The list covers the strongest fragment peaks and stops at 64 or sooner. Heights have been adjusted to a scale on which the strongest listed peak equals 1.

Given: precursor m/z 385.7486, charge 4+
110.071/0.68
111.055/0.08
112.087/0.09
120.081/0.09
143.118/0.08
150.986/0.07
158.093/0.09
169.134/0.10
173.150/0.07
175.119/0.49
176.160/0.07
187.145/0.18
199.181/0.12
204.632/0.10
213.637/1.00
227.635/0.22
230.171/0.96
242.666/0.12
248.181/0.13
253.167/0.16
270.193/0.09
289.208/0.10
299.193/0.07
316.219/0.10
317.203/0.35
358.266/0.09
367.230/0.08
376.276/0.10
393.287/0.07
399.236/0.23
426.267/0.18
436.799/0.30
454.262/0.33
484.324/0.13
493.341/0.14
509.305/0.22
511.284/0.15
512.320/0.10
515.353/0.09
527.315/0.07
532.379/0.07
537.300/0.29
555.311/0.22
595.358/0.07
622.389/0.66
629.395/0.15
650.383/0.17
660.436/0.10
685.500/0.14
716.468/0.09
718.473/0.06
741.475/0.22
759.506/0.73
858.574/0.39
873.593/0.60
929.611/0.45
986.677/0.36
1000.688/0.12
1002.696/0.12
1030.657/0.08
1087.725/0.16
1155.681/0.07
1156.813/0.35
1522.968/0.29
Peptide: (tmt)-SHTLLLNK(tmt)R
P(correct): 99%
PTMs: a TMT 6/10/11-plex tag on the N-terminus and a TMT 6/10/11-plex tag on K8
Monoisotopic mass: 1538.9662 Da
Source protein: Pentatricopeptide repeat-containing protein 2, mitochondrial (PTCD2, Q8WV60)
Organism: Homo sapiens
Precursor neutral mass: 1538.965 Da
Residues whose order the peaks leave open: L6-N7
Fragment annotation: 175.12 [y1+] | 532.38 [y2+] | 759.51 [y4+] | 436.80 [y5++] | 493.34 [y6++] | 317.20 [b1+] | 454.26 [b2+] | 227.64 [b2++] | 555.31 [b3+] | 158.09 [y1-NH3+] | 515.35 [y2-NH3+] | 629.40 [y3-NH3+] | 537.30 [b3-H2O+] | 650.38 [b4-H2O+] | 289.21 [a1+] | 426.27 [a2+] | 527.32 [a3+] | 110.07 [imm H] | 112.09 [imm R-NH3] | 230.17 [whole tag]

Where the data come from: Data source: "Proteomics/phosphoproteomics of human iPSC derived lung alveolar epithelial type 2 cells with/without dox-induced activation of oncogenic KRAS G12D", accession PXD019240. Sample origin: Homo sapiens. Recorded for this sample: strain: iPSC line with NKX2-1 GFP and SFTPC tdTomato reporters; material: iPSC-derived alveolar epithelial type 2 cells; genotype: doxycycline-inducible KRAS G12D in AAVS1; extract: whole proteome; tmt mix: doxycycline vs vehicle. Protease for the digest: trypsin. Spectra were acquired on Q Exactive HF-X. The software merged each recognised isotope cluster into one peak at charge 1.